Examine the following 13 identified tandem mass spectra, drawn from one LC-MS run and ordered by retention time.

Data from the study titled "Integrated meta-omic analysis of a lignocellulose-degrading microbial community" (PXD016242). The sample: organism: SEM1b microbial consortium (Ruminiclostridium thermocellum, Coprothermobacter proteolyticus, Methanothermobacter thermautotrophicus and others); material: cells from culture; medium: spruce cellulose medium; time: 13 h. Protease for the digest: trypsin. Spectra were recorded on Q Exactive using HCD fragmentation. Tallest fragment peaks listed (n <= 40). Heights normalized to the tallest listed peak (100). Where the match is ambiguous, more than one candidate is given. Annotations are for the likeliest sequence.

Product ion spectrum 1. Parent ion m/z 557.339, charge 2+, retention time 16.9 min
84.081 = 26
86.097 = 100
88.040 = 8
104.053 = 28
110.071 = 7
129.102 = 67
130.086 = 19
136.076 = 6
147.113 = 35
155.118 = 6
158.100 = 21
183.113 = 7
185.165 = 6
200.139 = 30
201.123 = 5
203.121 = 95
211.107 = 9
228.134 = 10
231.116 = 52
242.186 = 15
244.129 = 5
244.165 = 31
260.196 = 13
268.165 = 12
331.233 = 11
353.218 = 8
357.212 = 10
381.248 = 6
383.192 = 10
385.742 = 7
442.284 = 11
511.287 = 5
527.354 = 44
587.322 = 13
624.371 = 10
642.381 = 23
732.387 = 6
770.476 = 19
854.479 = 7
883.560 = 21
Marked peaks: y(1) +K 147.113 | y(2) +L 260.196 | y(3) +A 331.233 | y(5) +PV 527.354 | y(6) +D 642.381 | y(7) +K 770.476 | y(7) 2+ 385.742 | y(8) +I 883.560 | y(8) 2+ 442.284 | b(2) +MV 231.116 | b(5) +IKD 587.322 | b(8) +PVA 854.479 | y(1)-H2O 129.102 | y(1)-NH3 130.086 | y(2)-H2O 242.186 | y(6)-H2O 624.371 | a(2) 203.121 | int(KD) 244.129 | int(PVA) 268.165 | int(IKD) 357.212 | int(PVAL) 381.248 | int(DPVA) 383.192 | immonium K-NH3 84.081 | immonium L/I 86.097 | immonium D 88.040 | immonium M 104.053
Sequence: MVIKDPVALK
Est. probability: 99%
Monoisotopic mass: 1112.6628 Da; Source protein: Dihydroorotase (COPRO5265_0356, B5Y7H5)

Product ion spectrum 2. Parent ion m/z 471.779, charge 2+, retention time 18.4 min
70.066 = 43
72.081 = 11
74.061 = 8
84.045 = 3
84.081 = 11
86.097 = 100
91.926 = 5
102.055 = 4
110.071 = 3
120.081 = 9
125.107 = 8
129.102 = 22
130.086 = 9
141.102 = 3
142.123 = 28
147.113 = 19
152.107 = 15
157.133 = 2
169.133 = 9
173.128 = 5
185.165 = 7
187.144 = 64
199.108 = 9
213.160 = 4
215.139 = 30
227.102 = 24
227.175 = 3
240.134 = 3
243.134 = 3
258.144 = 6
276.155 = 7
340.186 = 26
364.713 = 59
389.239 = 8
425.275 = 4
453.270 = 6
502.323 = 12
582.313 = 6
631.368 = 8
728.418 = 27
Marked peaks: y(1) +K 147.113 | y(2) +E 276.155 | y(3) +L 389.239 | y(4) +L 502.323 | y(5) +E 631.368 | y(6) +P 728.418 | y(6) 2+ 364.713 | b(2) +LT 215.139 | y(1)-H2O 129.102 | y(1)-NH3 130.086 | y(2)-H2O 258.144 | a(2) 187.144 | int(TP) 199.108 | int(PE) 227.102 | int(LL) 227.175 | int(EL) 243.134 | int(PEL) 340.186 | int(PELL) 453.270 | int(PELLE) 582.313 | immonium P 70.066 | immonium T 74.061 | immonium E-H2O 84.045 | immonium K-NH3 84.081 | immonium L/I 86.097 | immonium E 102.055
Sequence: LTPELLEK
Est. probability: 99%
Monoisotopic mass: 941.5433 Da; Source protein: Aminotransferase (Cthe_0363, A3DCC2)

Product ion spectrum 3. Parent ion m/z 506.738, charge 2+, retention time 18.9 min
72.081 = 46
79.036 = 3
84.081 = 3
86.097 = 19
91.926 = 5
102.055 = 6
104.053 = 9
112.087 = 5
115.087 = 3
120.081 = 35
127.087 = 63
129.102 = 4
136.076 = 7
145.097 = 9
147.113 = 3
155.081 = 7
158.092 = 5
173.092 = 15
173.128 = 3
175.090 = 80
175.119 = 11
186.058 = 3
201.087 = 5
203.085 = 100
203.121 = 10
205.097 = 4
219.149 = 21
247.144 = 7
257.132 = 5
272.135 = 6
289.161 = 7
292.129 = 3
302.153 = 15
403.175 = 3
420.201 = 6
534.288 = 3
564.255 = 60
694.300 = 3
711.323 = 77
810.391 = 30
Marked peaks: y(1) +R 175.119 | y(3) +GG 289.161 | y(4) +M 420.201 | y(6) +GS 564.255 | y(7) +F 711.323 | y(8) +V 810.391 | b(2) +AM 203.085 | b(3) +V 302.153 | y(1)-NH3 158.092 | y(3)-NH3 272.135 | y(4)-NH3 403.175 | y(7)-NH3 694.300 | a(2) 175.090 | int(FG) 205.097 | int(VF-CO) 219.149 | int(VF) 247.144 | int(FGS) 292.129 | immonium V 72.081 | immonium M 104.053 | immonium R-NH3 112.087 | immonium F 120.081
Sequence: AMVFGSMGGR
Est. probability: 99%
Monoisotopic mass: 1011.4630 Da; Source protein: Coenzyme F420H(2) oxidase (fpaA, O27404)

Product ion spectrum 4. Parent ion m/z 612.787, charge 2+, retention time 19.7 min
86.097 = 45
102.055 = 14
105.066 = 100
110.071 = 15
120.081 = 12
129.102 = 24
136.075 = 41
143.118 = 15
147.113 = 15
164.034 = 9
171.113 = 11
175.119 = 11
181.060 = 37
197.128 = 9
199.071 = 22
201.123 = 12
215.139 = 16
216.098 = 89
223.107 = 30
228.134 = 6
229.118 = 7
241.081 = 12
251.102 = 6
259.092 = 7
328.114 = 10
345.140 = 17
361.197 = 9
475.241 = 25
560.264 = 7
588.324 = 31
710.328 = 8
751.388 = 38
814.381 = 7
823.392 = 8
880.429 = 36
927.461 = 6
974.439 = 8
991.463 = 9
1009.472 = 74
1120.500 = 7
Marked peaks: y(2) +RW 361.197 | y(3) +N 475.241 | y(4) +L 588.324 | y(5) +Y 751.388 | y(6) +E 880.429 | y(7) +E 1009.472 | b(2) +SQ 216.098 | b(3) +E 345.140 | y(7)-H2O 991.463 | y(8)-NH3 1120.500 | y(8)-H2O 2+ 560.264 | b(2)-NH3 199.071 | b(3)-NH3 328.114 | int(LN) 228.134 | int(EE-H2O) 241.081 | int(EE) 259.092 | immonium L/I 86.097 | immonium E 102.055 | immonium Y 136.075
Sequence: SQEEYLNRW
Est. probability: 99%
Monoisotopic mass: 1223.5571 Da; Source protein: Adenosylhomocysteinase (ahcY, B5Y6W7)

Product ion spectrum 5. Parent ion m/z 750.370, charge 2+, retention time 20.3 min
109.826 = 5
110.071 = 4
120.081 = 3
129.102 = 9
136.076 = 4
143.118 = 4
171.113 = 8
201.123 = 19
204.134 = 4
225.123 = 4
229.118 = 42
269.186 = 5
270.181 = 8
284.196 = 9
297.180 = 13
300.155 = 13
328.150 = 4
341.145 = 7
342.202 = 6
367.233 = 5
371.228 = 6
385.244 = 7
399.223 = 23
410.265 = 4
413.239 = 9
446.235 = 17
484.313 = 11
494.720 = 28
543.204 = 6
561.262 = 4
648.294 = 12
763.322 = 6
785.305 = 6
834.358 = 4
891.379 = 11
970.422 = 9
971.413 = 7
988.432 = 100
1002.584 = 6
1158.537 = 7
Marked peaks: y(2) +GK 204.134 | y(5) +GGQ 446.235 | y(6) +D 561.262 | y(7) +S 648.294 | y(8) +D 763.322 | y(9) +A 834.358 | y(10) +G 891.379 | y(11) +P 988.432 | y(11) 2+ 494.720 | y(13) +GL 1158.537 | b(2) +VE 229.118 | b(3) +L 342.202 | b(4) +G 399.223 | y(1)-H2O 129.102 | y(11)-H2O 970.422 | y(11)-NH3 971.413 | a(2) 201.123 | a(4) 371.228 | int(LG-CO) 143.118 | int(LG) 171.113 | int(LGL) 284.196 | int(ELG) 300.155 | int(PGAD) 341.145 | int(ELGL) 413.239 | int(PGADSD) 543.204
Sequence: VELGLPGADSDGGQGK
Est. probability: 99%
Monoisotopic mass: 1498.7264 Da; Source protein: Sulfate ABC transporter, ATPase subunit (Cthe_2534, A3DIF7)

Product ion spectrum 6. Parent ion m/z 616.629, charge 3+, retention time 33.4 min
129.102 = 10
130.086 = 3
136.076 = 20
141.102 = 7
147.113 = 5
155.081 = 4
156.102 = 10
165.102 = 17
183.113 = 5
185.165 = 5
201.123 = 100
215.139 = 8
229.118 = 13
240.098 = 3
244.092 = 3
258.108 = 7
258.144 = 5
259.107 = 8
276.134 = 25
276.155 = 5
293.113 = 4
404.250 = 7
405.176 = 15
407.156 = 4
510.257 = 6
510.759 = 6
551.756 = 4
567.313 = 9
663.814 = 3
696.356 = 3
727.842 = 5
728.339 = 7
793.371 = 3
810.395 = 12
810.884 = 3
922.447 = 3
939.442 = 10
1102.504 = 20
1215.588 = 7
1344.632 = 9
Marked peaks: y(1) +K 147.113 | y(2) +E 276.155 | y(3) +K 404.250 | y(4) +Y 567.313 | y(5) +E 696.356 | y(6) +N 810.395 | y(7) +E 939.442 | y(8) +Y 1102.504 | y(8) 2+ 551.756 | y(9) +I 1215.588 | y(10) +E 1344.632 | b(2) +DI 229.118 | y(1)-H2O 129.102 | y(1)-NH3 130.086 | y(2)-H2O 258.144 | y(6)-NH3 793.371 | y(10)-H2O 2+ 663.814 | y(11)-H2O 2+ 727.842 | y(11)-NH3 2+ 728.339 | a(2) 201.123 | int(QE-H2O) 240.098 | int(EN) 244.092 | int(QE) 258.108 | int(FQ) 276.134 | int(YE) 293.113 | int(FQE) 405.176 | int(YEN) 407.156 | immonium Y 136.076
Sequence: DIFQEIYENEYKEK
Est. probability: 99%
Monoisotopic mass: 1846.8625 Da; Source protein: Isocitrate dehydrogenase [NADP] (Cthe_0285, A3DC45)

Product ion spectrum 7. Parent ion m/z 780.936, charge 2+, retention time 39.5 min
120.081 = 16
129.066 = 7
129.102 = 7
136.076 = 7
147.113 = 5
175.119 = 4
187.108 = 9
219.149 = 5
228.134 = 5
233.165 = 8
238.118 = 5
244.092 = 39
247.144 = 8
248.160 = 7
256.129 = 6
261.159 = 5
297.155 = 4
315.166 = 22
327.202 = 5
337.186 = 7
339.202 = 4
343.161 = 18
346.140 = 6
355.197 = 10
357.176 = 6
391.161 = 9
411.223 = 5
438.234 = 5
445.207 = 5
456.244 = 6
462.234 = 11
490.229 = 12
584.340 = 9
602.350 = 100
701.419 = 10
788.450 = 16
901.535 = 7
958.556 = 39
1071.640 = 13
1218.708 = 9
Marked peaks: y(1) +K 147.113 | y(2) +T 248.160 | y(6) 602.350 | y(7) +V 701.419 | y(8) +S 788.450 | y(9) +L 901.535 | y(10) +G 958.556 | y(11) +I 1071.640 | y(12) +F 1218.708 | b(2) +GA 129.066 | b(3) +D 244.092 | b(4) +V 343.161 | b(5) +F 490.229 | y(1)-H2O 129.102 | y(6)-H2O 584.340 | a(4) 315.166 | a(5) 462.234 | int(SV) 187.108 | int(VF-CO) 219.149 | int(FI-CO) 233.165 | int(PGT-H2O) 238.118 | int(VF) 247.144 | int(PGT) 256.129 | int(FI) 261.159 | int(VPGT) 355.197 | int(PGTVT) 456.244 | immonium F 120.081
Sequence: GADVFIGLSVPGTVTK
Est. probability: 99%
Monoisotopic mass: 1559.8559 Da; Source protein: Malic protein NAD-binding protein (Cthe_0344, A3DCA3)

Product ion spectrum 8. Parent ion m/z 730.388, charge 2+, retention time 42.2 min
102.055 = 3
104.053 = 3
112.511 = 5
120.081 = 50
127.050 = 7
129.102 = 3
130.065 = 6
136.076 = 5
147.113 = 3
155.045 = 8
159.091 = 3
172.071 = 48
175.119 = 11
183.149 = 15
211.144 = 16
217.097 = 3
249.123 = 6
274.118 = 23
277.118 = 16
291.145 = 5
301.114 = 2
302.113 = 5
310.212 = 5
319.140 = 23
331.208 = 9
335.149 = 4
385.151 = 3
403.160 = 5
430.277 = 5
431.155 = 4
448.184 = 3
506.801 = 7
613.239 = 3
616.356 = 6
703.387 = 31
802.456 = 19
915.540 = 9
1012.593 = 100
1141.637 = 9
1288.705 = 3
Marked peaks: y(1) +R 175.119 | y(3) +GV 331.208 | y(4) +V 430.277 | y(5) +W 616.356 | y(6) +S 703.387 | y(7) +V 802.456 | y(8) +L 915.540 | y(9) +P 1012.593 | y(9) 2+ 506.801 | y(10) +E 1141.637 | y(11) +F 1288.705 | b(2) +GN 172.071 | b(3) +F 319.140 | b(4) +E 448.184 | b(2)-NH3 155.045 | b(3)-NH3 302.113 | b(4)-NH3 431.155 | a(3) 291.145 | int(PL-CO) 183.149 | int(PL) 211.144 | int(FE-CO) 249.123 | int(SW) 274.118 | int(FE) 277.118 | int(PLV) 310.212 | immonium E 102.055 | immonium F 120.081 | immonium W 159.091
Sequence: GNFEPLVSWVGVR
Est. probability: 99%
Monoisotopic mass: 1458.7619 Da; Source protein: Pyruvate synthase subunit PorA (Pyruvate oxidoreductasealpha chain) (POR) (Pyruvic-ferredoxin oxidoreductase subunit alpha) (COPRO5265_1197, B5Y9Q8)

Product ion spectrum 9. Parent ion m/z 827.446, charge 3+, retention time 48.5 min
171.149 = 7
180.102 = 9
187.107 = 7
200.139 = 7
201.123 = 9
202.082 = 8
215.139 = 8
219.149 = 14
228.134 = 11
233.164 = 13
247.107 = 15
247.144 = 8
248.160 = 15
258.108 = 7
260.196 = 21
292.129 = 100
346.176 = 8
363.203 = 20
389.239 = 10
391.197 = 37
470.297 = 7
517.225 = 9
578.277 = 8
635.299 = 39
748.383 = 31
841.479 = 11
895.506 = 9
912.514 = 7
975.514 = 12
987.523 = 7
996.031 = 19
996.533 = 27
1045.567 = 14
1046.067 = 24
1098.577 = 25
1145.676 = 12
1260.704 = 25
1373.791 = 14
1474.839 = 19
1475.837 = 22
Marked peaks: y(2) +LK 260.196 | y(3) +E 389.239 | y(10) 1145.676 | y(11) +D 1260.704 | y(12) +I 1373.791 | y(13) +T 1474.839 | y(18) 2+ 996.031 | y(19) 2+ +V 1045.567 | b(3) +SGF 292.129 | b(4) +V 391.197 | y(8)-H2O 2+ 470.297 | y(18)-NH3 2+ 987.523 | a(4) 363.203 | int(VS) 187.107 | int(NL-CO) 200.139 | int(SN) 202.082 | int(LT) 215.139 | int(FV-CO) 219.149 | int(NL) 228.134 | int(FV) 247.144 | y(18) 2+ M+1 996.533 | y(19) 2+ M+1 1046.067 | y(13) M+1 1475.837
Sequence: SGFVVSDSNLTIDSTLKDVIELK
Est. probability: 90%
Monoisotopic mass: 2479.3058 Da; Source protein: IMP dehydrogenase (Cthe_0681, A3DD87)

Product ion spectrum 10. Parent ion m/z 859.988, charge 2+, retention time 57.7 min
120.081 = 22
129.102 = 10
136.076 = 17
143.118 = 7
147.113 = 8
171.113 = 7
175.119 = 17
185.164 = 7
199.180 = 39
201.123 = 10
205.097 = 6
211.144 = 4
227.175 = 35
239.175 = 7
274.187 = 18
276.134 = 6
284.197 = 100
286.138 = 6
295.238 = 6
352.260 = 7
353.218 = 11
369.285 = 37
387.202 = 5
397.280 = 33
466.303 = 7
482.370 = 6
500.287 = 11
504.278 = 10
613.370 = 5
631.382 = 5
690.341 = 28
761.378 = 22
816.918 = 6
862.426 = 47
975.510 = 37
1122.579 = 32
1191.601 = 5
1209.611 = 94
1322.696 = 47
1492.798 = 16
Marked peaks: y(1) +R 175.119 | y(2) +V 274.187 | y(4) +TE 504.278 | y(6) +GE 690.341 | y(7) +A 761.378 | y(8) +T 862.426 | y(9) +L 975.510 | y(10) +F 1122.579 | y(11) +S 1209.611 | y(12) +I 1322.696 | y(14) +GL 1492.798 | b(2) +LL 227.175 | b(3) +G 284.197 | b(4) +L 397.280 | y(11)-H2O 1191.601 | a(2) 199.180 | a(4) 369.285 | int(LG-CO) 143.118 | int(LG) 171.113 | int(IS) 201.123 | immonium F 120.081
Sequence: LLGLISFLTAGETEVR
Est. probability: 99%
Monoisotopic mass: 1717.9614 Da; Source protein: Ribosome-binding ATPase YchF (engD, L7VN22)

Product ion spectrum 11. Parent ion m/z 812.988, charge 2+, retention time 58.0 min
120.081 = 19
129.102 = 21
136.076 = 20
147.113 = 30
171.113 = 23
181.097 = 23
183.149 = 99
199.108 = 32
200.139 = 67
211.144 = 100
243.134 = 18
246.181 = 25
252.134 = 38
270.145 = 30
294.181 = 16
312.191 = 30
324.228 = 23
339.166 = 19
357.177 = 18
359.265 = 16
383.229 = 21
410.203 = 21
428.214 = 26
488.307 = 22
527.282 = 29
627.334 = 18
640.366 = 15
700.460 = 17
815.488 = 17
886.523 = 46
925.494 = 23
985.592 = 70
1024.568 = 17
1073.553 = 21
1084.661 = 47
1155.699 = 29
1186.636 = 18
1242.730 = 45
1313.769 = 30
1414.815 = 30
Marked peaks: y(1) +K 147.113 | y(2) +V 246.181 | y(3) +I 359.265 | y(4) +E 488.307 | y(6) +VI 700.460 | y(7) +D 815.488 | y(8) +A 886.523 | y(9) +V 985.592 | y(10) +V 1084.661 | y(11) +A 1155.699 | y(12) +S 1242.730 | y(13) +A 1313.769 | y(14) +T 1414.815 | b(2) +LP 211.144 | b(3) +T 312.191 | b(4) +A 383.229 | b(7) +SAV 640.366 | b(10) +VAD 925.494 | b(11) +V 1024.568 | y(1)-H2O 129.102 | b(3)-H2O 294.181 | a(2) 183.149 | int(AV) 171.113 | int(PT-H2O) 181.097 | int(PT) 199.108 | int(IE) 243.134 | int(PTA-H2O) 252.134 | int(PTA) 270.145 | int(PTAS) 357.177 | int(PTASA) 428.214 | int(PTASAV) 527.282
Sequence: LPTASAVVADVIEIVK
Est. probability: 90%
Monoisotopic mass: 1623.9447 Da; Source protein: Homoserine dehydrogenase (Cthe_1376, A3DF79)

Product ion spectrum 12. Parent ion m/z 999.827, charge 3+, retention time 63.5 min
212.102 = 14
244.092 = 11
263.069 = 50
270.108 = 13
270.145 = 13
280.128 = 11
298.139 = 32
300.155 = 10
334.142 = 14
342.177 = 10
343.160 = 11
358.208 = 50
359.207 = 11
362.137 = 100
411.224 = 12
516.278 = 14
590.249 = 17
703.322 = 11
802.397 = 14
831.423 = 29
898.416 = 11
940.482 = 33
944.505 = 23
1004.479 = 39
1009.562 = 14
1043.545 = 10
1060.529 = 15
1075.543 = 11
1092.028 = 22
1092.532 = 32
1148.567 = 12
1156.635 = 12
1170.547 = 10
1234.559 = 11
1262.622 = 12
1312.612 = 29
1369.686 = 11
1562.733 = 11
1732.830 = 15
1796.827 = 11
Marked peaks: y(3) +PSR 359.207 | y(9) 1004.479 | y(16) 2+ 898.416 | b(2) +M(+15.99)D 263.069 | b(3) +V 362.137 | b(5) +LD 590.249 | y(3)-NH3 342.177 | y(9)-CH4SO 940.482 | b(3)-CH4SO 298.139 | b(4)-CH4SO 411.224 | a(3) 334.142
Sequence: M(+15.99)DVLDLLSSLVSFQTVNDPSKGEM(+15.99)PSR
Est. probability: 90%
Monoisotopic mass: 2996.4471 Da; Source protein: Succinyl-diaminopimelate desuccinylase (COPRO5265_1515, B5Y693)

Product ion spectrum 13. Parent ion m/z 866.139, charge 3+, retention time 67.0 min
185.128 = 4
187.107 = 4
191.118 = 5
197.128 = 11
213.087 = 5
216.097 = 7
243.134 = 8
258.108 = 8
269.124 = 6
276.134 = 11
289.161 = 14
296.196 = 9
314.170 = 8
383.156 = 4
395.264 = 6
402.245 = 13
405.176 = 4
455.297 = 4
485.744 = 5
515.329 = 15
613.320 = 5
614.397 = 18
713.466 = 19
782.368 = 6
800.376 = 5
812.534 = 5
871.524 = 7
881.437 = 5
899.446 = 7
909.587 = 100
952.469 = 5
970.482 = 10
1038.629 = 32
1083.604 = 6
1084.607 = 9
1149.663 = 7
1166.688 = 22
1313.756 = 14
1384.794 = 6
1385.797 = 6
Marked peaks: y(3) +GGR 289.161 | y(4) +L 402.245 | y(5) +I 515.329 | y(6) +V 614.397 | y(7) +V 713.466 | y(8) +V 812.534 | y(9) +P 909.587 | y(9) 2+ 455.297 | y(10) +E 1038.629 | y(11) +Q 1166.688 | y(12) +F 1313.756 | y(13) +A 1384.794 | b(8) 800.376 | b(9) +V 899.446 | b(10) +A 970.482 | y(11)-NH3 1149.663 | b(3)-H2O 269.124 | b(8)-H2O 782.368 | b(9)-H2O 881.437 | b(10)-H2O 952.469 | int(AL) 185.128 | int(PV) 197.128 | int(PD) 213.087 | int(TN) 216.097 | int(LE) 243.134 | int(QE) 258.108 | int(FQ) 276.134 | int(PVV) 296.196 | int(ALE) 314.170 | int(PVVV) 395.264 | int(FQE) 405.176 | int(PDSTIV) 613.320 | y(13) M+1 1385.797
Sequence: ATNPDSTIVALEAFQEPVVVILGGR
Est. probability: 99%
Monoisotopic mass: 2595.3908 Da; Source protein: UDP-N-acetylmuramoylalanine--D-glutamate ligase (murD, B5Y8C5)